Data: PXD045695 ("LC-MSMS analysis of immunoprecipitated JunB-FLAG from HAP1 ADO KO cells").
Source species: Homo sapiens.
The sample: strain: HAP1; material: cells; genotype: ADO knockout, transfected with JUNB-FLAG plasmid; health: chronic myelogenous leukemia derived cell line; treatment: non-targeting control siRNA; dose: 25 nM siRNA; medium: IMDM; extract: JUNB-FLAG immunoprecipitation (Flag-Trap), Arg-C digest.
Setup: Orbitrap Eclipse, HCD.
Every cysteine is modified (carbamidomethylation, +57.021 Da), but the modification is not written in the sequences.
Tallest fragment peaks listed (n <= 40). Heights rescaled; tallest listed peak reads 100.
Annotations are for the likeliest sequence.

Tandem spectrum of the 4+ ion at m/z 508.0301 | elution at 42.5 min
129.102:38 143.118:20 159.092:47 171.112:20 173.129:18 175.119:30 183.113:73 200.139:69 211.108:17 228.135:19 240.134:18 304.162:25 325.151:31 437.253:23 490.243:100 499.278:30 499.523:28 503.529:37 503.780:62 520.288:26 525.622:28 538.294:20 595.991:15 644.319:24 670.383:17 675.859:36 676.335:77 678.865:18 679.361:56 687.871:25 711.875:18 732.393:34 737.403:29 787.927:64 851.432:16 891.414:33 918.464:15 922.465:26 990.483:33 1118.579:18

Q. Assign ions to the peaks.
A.
175.119,y1 +R
304.162,y2 +E
490.243,y3 +W
891.414,y6 +SQW
990.483,y7 +V
1118.579,y8 +K
687.871,y10++ +QK
737.403,y11++ +V
787.927,y12++ +T
525.622,y12+++
228.135,b2 +QV
678.865,y10-H2O++
679.361,y10-NH3++
211.108,b2-NH3
325.151,b3-NH3
437.253,b4-H2O
200.139,a2
503.529,precursor-H2O++++
503.780,precursor-NH3++++
159.092,imm(W)

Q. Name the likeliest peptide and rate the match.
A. QVNITVQKKVSQWWER
Chance of being right: 99%
Not ruled out: none

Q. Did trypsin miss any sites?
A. 2 missed, following K8 and K9.